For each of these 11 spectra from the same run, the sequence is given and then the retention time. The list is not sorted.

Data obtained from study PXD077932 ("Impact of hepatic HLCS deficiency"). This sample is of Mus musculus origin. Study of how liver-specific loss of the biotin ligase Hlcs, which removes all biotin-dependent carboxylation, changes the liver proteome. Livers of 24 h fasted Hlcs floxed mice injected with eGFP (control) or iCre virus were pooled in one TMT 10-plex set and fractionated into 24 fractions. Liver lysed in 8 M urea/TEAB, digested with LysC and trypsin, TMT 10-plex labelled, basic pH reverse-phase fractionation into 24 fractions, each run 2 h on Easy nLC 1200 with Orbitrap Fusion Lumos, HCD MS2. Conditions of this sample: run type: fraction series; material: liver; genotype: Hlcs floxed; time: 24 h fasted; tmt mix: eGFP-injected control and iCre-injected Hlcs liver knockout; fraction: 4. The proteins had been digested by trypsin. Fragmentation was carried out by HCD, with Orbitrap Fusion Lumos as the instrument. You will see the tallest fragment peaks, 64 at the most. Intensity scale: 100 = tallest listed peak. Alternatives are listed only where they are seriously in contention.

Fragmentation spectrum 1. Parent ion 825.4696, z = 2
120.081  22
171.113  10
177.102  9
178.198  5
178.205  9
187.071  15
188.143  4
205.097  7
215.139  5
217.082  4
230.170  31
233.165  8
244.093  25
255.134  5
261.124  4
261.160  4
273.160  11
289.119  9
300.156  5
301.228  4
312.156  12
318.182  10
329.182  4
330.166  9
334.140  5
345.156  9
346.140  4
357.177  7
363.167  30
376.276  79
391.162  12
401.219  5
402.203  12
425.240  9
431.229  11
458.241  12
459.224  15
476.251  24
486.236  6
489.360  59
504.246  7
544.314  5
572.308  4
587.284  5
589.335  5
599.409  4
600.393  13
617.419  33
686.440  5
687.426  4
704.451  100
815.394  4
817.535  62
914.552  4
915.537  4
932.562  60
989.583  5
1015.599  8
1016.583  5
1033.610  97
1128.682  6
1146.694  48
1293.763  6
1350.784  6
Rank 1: IGEGFLTDLSQLK(+229.16)
Chance of being right: 99%
Assigned peaks:
imm F	120.08
b2	171.11
int(GF-CO)	177.10
int(GE)	187.07
int(GF)	205.10
int(LT)	215.14
int(TD)	217.08
cleaved tag	230.17
int(FL-CO)	233.17
int(GEG)	244.09
int(FL)	261.16
b3	300.16
int(LTD-H2O)	312.16
int(GFL)	318.18
a4	329.18
int(LTD)	330.17
int(EGF)	334.14
b4	357.18
y1	376.28
int(GEGF)	391.16
a5	476.25
b5-H2O	486.24
y2	489.36
b5	504.25
y3-H2O	599.41
y3-NH3	600.39
y3	617.42
y4-H2O	686.44
y4-NH3	687.43
y4	704.45
b8-H2O	815.39
y5	817.54
y6-H2O	914.55
y6-NH3	915.54
y6	932.56
y7-H2O	1015.60
y7-NH3	1016.58
y7	1033.61
y8-H2O	1128.68
y8	1146.69
y9	1293.76
y10	1350.78
Eluted at 71.0 min

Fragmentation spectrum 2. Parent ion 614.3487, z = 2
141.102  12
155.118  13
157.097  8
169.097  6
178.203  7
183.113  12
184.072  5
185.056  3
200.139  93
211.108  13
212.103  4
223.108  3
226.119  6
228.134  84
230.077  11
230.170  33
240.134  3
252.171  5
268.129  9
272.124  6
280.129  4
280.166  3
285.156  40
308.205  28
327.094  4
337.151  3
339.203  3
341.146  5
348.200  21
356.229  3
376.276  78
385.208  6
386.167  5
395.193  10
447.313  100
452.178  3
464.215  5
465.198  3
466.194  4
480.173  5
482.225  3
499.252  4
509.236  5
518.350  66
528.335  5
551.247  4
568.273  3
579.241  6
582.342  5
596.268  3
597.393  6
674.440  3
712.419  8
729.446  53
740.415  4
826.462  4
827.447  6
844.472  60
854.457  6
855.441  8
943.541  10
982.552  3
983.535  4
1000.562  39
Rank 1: NIGVDNPAAK(+229.16)
Chance of being right: 99%
Assigned peaks:
int(PA-CO)	141.10
int(GV)	157.10
int(PA)	169.10
a2	200.14
b2-NH3	211.11
int(NP)	212.10
b2	228.13
int(DN)	230.08
cleaved tag	230.17
int(PAA)	240.13
b3-NH3	268.13
int(GVD)	272.12
b3	285.16
y1	376.28
int(IGVD)	385.21
int(GVDN)	386.17
y2	447.31
b5-NH3	482.23
b5	499.25
y3	518.35
b6-NH3	596.27
y4-H2O	597.39
y5-NH3	712.42
y5	729.45
y6-H2O	826.46
y6-NH3	827.45
y6	844.47
y7	943.54
y8-H2O	982.55
y8-NH3	983.54
y8	1000.56
Eluted at 32.4 min

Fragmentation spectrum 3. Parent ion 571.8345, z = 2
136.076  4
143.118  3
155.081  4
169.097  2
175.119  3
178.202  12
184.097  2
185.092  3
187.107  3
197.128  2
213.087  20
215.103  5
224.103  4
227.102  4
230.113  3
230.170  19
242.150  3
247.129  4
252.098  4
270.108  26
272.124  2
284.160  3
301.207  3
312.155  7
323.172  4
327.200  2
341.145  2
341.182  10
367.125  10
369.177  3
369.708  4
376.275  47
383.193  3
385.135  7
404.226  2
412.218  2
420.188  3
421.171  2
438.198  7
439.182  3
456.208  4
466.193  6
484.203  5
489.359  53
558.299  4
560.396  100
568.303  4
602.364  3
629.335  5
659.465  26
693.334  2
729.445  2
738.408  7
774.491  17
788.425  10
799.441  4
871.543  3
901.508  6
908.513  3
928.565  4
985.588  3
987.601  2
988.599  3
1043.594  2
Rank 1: VDGPDVALK(+229.16)
Chance of being right: 99%
Assigned peaks:
int(GP)	155.08
int(PD-CO)	185.09
a2	187.11
int(PD)	213.09
b2	215.10
cleaved tag	230.17
int(DGP)	270.11
b3	272.12
int(PDV)	312.16
a4	341.18
b4	369.18
y1	376.28
int(PDVA)	383.19
int(DGPD)	385.14
a5	456.21
b5-H2O	466.19
b5	484.20
y2	489.36
y3	560.40
y4	659.47
y5	774.49
y6	871.54
y7	928.57
y8	1043.59
Eluted at 41.8 min

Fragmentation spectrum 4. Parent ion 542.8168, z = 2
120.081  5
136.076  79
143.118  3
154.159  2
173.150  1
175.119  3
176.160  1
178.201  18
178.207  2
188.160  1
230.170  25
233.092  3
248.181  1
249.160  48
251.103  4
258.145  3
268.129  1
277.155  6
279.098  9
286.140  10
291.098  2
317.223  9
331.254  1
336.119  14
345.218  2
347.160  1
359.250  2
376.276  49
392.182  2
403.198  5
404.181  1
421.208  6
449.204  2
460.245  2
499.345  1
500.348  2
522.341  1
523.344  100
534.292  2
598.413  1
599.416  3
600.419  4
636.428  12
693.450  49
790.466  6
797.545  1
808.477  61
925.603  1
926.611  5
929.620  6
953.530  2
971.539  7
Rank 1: LYDGLFK(+229.16)
Chance of being right: 99%
Assigned peaks:
imm F	120.08
imm Y	136.08
cleaved tag	230.17
a2	249.16
int(YD-CO)	251.10
b2	277.16
int(YD)	279.10
int(DGL)	286.14
int(YDG)	336.12
y1-NH3	359.25
y1	376.28
b3	392.18
a4	421.21
b4	449.20
y2	523.34
y3	636.43
y4	693.45
y5-H2O	790.47
y5	808.48
y6-H2O	953.53
y6	971.54
Eluted at 58.5 min

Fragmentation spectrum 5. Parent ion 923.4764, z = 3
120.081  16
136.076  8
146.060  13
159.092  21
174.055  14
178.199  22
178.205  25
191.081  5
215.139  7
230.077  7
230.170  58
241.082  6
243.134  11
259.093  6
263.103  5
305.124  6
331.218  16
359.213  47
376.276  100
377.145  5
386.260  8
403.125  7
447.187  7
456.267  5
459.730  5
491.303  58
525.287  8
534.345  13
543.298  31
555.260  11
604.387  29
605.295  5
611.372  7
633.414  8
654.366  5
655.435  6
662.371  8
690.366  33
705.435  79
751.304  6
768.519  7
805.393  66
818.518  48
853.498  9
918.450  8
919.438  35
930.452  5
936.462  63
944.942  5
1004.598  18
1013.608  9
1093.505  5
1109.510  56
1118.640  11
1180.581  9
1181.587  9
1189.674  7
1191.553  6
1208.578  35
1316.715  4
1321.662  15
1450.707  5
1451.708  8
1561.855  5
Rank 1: (+229.16)-EPSFDNW(+3.99)VIEEANWLTLDK(+229.16)
Chance of being right: 90%
Assigned peaks:
imm F	120.08
imm W	159.09
int(LT)	215.14
int(DN)	230.08
cleaved tag	230.17
int(EE-H2O)	241.08
int(IE)	243.13
int(EE)	259.09
int(FD)	263.10
int(NW(+3.99))	305.12
a1	331.22
b1	359.21
y1	376.28
int(FDN)	377.15
int(PSFD)	447.19
b2	456.27
y2	491.30
b3-H2O	525.29
b3	543.30
y3	604.39
a4	662.37
b4	690.37
y4	705.44
int(PSFDNW(+3.99))	751.30
b5	805.39
y5	818.52
b6	919.44
y6	1004.60
b7	1109.51
y7	1118.64
a8	1180.58
a8 13C	1181.59
y8	1189.67
b8-NH3	1191.55
b8	1208.58
b9	1321.66
b10	1450.71
b10 13C	1451.71
Eluted at 80.9 min

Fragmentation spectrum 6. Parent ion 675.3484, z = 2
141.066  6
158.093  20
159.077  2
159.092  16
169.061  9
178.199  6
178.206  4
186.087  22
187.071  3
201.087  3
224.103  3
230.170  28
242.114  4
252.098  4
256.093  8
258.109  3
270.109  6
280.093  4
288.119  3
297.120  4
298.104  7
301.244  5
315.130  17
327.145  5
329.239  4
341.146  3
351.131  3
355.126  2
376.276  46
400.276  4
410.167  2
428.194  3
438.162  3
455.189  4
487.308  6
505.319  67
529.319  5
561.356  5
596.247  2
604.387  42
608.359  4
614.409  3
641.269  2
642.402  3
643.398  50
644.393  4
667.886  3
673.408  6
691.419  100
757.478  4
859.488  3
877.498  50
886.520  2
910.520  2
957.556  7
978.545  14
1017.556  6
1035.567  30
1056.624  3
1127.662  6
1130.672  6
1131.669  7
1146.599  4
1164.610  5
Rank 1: NAEGTWSVEK(+229.16)
Chance of being right: 99%
Assigned peaks:
int(GT-H2O)	141.07
a2	158.09
int(GT)	159.08
imm W	159.09
b2-NH3	169.06
b2	186.09
int(EG)	187.07
int(AE)	201.09
cleaved tag	230.17
int(AEG)	258.11
int(EGT-H2O)	270.11
int(EGT)	288.12
b3-H2O	297.12
b3-NH3	298.10
b3	315.13
b4-NH3	355.13
y1	376.28
b5-H2O	455.19
y2-H2O	487.31
y2	505.32
y3	604.39
b6-H2O	641.27
y4-H2O	673.41
y4	691.42
y5-H2O	859.49
y5	877.50
y6	978.55
y7-H2O	1017.56
y7	1035.57
y8-H2O	1146.60
y8	1164.61
Eluted at 41.4 min

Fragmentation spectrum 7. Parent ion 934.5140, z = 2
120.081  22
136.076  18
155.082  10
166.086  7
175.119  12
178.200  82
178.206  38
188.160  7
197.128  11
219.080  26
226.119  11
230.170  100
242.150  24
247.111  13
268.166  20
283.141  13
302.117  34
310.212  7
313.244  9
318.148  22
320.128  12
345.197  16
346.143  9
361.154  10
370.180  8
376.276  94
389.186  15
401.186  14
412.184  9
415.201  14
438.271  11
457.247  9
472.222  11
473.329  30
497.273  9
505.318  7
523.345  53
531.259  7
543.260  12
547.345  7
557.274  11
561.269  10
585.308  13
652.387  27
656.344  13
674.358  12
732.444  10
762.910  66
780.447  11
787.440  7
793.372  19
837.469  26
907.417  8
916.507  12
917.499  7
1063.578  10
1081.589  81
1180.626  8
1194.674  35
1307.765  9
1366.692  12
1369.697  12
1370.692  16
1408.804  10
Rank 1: AAVM(+15.99)ATLLFPGQEFK(+229.16)
Chance of being right: 99%
Assigned peaks:
imm F	120.08
cleaved tag	230.17
b3	242.15
int(PGQ)	283.14
int(M(+15.99)AT-H2O)	302.12
int(AVM(+15.99))	318.15
int(M(+15.99)AT)	320.13
y1	376.28
b4	389.19
int(PGQE)	412.18
b6-CH4SO	497.27
y2	523.35
b6-H2O	543.26
b6	561.27
y3	652.39
b7-H2O	656.34
b7	674.36
y4	780.45
b8	787.44
y5	837.47
y6-NH3	917.50
y7-H2O	1063.58
y7	1081.59
y8	1194.67
y9	1307.77
y10	1408.80
Eluted at 65.2 min

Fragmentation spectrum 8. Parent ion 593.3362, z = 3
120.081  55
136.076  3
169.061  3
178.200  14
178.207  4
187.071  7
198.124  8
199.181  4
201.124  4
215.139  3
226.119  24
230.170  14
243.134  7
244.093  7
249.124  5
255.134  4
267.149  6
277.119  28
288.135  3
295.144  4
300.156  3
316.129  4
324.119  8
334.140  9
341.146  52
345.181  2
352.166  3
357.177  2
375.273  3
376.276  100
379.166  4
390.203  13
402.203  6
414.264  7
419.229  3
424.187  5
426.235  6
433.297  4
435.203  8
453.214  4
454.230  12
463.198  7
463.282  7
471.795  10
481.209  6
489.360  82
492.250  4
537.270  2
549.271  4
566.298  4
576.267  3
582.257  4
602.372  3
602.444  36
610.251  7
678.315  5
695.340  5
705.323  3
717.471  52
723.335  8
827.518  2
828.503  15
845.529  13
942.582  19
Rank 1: EGFFELIPQDLIK(+229.16)
Chance of being right: 99%
Assigned peaks:
imm F	120.08
b2-H2O	169.06
b2	187.07
int(PQ-CO)	198.12
int(EL-CO)	215.14
int(PQ)	226.12
cleaved tag	230.17
int(EL)	243.13
int(QD)	244.09
int(FE-CO)	249.12
int(FF-CO)	267.15
int(FE)	277.12
int(FF)	295.14
b3-H2O	316.13
b3	334.14
int(PQD)	341.15
int(GFF)	352.17
int(QDL)	357.18
y1	376.28
int(FEL)	390.20
y5-H2O^2+	414.26
int(FFE)	424.19
a4	453.21
int(IPQD)	454.23
b4-H2O	463.20
y6-NH3^2+	463.28
y6^2+	471.80
b4	481.21
y2	489.36
int(FFEL)	537.27
a5	582.26
y3	602.44
b5	610.25
a6	695.34
b6-H2O	705.32
y4	717.47
b6	723.34
y5-H2O	827.52
y5-NH3	828.50
y5	845.53
y6	942.58
Eluted at 77.0 min

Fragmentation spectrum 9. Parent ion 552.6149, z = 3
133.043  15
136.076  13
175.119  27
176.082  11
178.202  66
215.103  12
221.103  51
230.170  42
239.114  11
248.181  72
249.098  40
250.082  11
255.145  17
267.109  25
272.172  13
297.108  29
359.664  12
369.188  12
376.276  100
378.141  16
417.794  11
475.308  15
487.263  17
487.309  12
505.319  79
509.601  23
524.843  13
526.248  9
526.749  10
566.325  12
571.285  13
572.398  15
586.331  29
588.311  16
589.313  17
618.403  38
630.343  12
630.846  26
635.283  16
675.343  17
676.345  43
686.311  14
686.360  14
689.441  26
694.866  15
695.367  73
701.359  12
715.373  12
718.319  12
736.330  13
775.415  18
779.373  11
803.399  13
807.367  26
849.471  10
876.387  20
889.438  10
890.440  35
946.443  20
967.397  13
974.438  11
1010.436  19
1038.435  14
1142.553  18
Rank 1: RTTM(+15.99)ETAC(+57.02)ALEK(+229.16)
Chance of being right: 99%
Assigned peaks:
imm C(cam)	133.04
cleaved tag	230.17
b6-H2O^2+	359.66
y1	376.28
y2-H2O	487.31
y2	505.32
b5-CH4SO	571.29
y3	618.40
b5	635.28
y4	689.44
b6-H2O	718.32
b6	736.33
a7	779.37
b7	807.37
y5	849.47
b8	967.40
b9-CH4SO	974.44
a9	1010.44
b9	1038.44
Eluted at 26.1 min

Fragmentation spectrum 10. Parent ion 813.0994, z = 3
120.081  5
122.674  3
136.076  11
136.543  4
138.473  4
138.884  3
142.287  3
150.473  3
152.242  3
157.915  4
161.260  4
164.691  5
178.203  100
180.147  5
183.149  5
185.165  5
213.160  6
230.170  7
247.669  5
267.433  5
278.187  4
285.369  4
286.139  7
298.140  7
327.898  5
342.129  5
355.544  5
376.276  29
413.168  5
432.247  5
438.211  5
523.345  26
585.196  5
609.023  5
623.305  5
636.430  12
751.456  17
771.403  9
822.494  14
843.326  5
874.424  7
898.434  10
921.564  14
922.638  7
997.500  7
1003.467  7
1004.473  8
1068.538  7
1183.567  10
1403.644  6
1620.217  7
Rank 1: DPEAPIFQVADYGIVADLFK(+229.16)
Chance of being right: 99%
Assigned peaks:
imm F	120.08
imm Y	136.08
cleaved tag	230.17
int(VAD)	286.14
int(PEA)	298.14
b3	342.13
y1	376.28
b4	413.17
y2	523.35
b6	623.31
y3	636.43
y4	751.46
y5	822.49
b8	898.43
y6	921.56
b9	997.50
b10	1068.54
b11	1183.57
b13	1403.64
Eluted at 86.1 min

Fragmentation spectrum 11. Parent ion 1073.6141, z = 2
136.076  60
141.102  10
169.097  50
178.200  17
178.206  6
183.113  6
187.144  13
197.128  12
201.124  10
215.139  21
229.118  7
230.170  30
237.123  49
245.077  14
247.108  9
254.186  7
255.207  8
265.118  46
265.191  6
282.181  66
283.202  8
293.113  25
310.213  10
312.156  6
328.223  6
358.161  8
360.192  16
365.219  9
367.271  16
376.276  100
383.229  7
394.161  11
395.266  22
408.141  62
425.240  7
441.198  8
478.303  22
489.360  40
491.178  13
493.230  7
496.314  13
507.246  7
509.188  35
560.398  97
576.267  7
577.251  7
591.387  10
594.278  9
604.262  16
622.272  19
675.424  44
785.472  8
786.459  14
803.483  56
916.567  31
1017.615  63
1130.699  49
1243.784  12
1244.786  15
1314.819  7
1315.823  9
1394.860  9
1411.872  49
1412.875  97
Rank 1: ITYEDLPAIITIQDAIK(+229.16)
Chance of being right: 99%
Assigned peaks:
imm Y	136.08
int(PA-CO)	141.10
int(PA)	169.10
a2	187.14
b2-H2O	197.13
int(DL-CO)	201.12
b2	215.14
int(DL)	229.12
cleaved tag	230.17
int(TY-CO)	237.12
int(ED)	245.08
int(TY-H2O)	247.11
int(TY)	265.12
int(LPA)	282.18
int(YE)	293.11
int(IIT-H2O)	310.21
int(IIT)	328.22
int(EDL)	358.16
b3-H2O	360.19
y1	376.28
int(TYE)	394.16
int(LPAI)	395.27
int(YED)	408.14
y2	489.36
int(PAIIT)	496.31
b4	507.25
int(TYED)	509.19
y3	560.40
a5	594.28
b5-H2O	604.26
b5	622.27
y4	675.42
y5-H2O	785.47
y5-NH3	786.46
y5	803.48
y6	916.57
y7	1017.62
y8	1130.70
y9	1243.78
y9 13C	1244.79
y10	1314.82
y10 13C	1315.82
y11	1411.87
Eluted at 75.1 min